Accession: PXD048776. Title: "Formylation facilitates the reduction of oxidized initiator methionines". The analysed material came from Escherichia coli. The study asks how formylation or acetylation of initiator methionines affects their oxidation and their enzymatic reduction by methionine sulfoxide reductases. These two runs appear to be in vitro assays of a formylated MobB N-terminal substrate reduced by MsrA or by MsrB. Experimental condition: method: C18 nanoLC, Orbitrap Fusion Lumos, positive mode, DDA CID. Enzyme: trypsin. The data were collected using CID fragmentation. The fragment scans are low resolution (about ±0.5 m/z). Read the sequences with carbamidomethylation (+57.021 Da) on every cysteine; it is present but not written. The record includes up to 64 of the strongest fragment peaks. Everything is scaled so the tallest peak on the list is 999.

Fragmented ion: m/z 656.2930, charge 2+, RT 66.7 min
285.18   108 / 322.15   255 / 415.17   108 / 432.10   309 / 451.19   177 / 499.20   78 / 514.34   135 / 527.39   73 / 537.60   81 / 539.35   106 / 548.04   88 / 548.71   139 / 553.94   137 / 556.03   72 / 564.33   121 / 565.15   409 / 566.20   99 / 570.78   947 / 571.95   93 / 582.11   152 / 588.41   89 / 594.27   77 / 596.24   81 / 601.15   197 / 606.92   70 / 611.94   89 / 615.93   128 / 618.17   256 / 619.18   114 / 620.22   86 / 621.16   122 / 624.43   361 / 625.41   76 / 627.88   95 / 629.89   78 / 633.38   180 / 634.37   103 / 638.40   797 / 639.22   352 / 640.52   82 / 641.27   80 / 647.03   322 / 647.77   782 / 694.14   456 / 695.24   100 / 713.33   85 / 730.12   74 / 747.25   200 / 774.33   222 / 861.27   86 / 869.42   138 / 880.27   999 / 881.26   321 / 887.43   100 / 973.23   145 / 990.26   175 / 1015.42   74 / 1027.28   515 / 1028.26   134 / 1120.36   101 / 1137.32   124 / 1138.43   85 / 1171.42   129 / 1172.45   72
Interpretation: GNIM[Oxidation]WENEFR
Confidence: firm, 99%
Formula: C57H82N16O18S
Theoretical neutral mass: 1310.5714 Da
Intensity explained: 55%
Bonds covered: 9 of 9
Taxon: Escherichia coli
Measured neutral mass: 1310.571 Da
Order not shown by the fragments: none
Fragment assignments:
285.18   108 "b(3)" / 322.15   255 "y(2)" / 415.17   108 "unknown" / 432.10   309 "b(4)" / 451.19   177 "y(3)" / 499.20   78 "unknown" / 514.34   135 "y(7)++" / 527.39   73 "unknown" / 537.60   81 "unknown" / 539.35   106 "unknown" / 548.04   88 "unknown" / 548.71   139 "unknown" / 553.94   137 "unknown" / 556.03   72 "unknown" / 564.33   121 "unknown" / 565.15   409 "y(4)" / 566.20   99 "y(4) M+1" / 570.78   947 "y(8)++" / 571.95   93 "unknown" / 582.11   152 "unknown" / 588.41   89 "unknown" / 594.27   77 "unknown" / 596.24   81 "unknown" / 601.15   197 "b(5)-NH3" / 606.92   70 "unknown" / 611.94   89 "unknown" / 615.93   128 "unknown" / 618.17   256 "b(5)" / 619.18   114 "b(5) M+1" / 620.22   86 "unknown" / 621.16   122 "unknown" / 624.43   361 "unknown" / 625.41   76 "unknown" / 627.88   95 "y(9)++" / 629.89   78 "unknown" / 633.38   180 "unknown" / 634.37   103 "unknown" / 638.40   797 "unknown" / 639.22   352 "unknown" / 640.52   82 "unknown" / 641.27   80 "unknown" / 647.03   322 "prec-H2O++" / 647.77   782 "unknown" / 694.14   456 "y(5)" / 695.24   100 "y(5) M+1" / 713.33   85 "unknown" / 730.12   74 "b(6)-NH3" / 747.25   200 "b(6)" / 774.33   222 "unknown" / 861.27   86 "b(7)" / 869.42   138 "unknown" / 880.27   999 "y(6)" / 881.26   321 "y(6) M+1" / 887.43   100 "unknown" / 973.23   145 "b(8)-NH3" / 990.26   175 "b(8)" / 1015.42   74 "unknown" / 1027.28   515 "y(7)" / 1028.26   134 "y(7) M+1" / 1120.36   101 "b(9)-NH3" / 1137.32   124 "b(9)" / 1138.43   85 "b(9) M+1" / 1171.42   129 "unknown" / 1172.45   72 "unknown"